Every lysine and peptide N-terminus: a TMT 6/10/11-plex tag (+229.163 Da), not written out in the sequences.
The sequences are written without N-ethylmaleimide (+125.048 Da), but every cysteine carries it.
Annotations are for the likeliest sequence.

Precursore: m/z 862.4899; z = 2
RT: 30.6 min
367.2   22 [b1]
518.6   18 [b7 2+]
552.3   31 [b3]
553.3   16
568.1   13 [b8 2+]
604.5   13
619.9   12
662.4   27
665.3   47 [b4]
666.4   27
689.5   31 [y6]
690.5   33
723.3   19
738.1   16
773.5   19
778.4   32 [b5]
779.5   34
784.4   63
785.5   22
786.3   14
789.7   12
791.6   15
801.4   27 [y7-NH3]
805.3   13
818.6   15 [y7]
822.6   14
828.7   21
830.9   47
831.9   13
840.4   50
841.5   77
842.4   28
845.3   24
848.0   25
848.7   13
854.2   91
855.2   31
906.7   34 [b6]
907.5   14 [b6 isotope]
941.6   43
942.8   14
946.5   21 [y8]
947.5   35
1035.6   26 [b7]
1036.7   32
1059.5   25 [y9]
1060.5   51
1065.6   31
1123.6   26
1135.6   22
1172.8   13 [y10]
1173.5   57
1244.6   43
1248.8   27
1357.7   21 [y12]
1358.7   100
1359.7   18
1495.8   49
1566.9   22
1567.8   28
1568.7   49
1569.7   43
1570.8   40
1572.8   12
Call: HNALIQEVISQSR
Confidence: 99%
Modifications: only the fixed ones
Formula: C71[13C]4H127N22[15N]O23
Calculated monoisotopic mass: 1722.9580 Da
Protein: Cullin-2 (Cul2, Q9D4H8)
Organism: Mus musculus
Measured neutral mass: 1722.965 Da
Stretches of unproven order: N2-A3, I9-R13

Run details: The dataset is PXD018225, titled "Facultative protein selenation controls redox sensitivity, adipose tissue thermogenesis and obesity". Sampled organism(s): Mus musculus. Digest: trypsin. Mass spectrometer: LTQ Orbitrap Velos. Fragmentation method: CID. The fragment scans are low resolution (about ±0.5 m/z).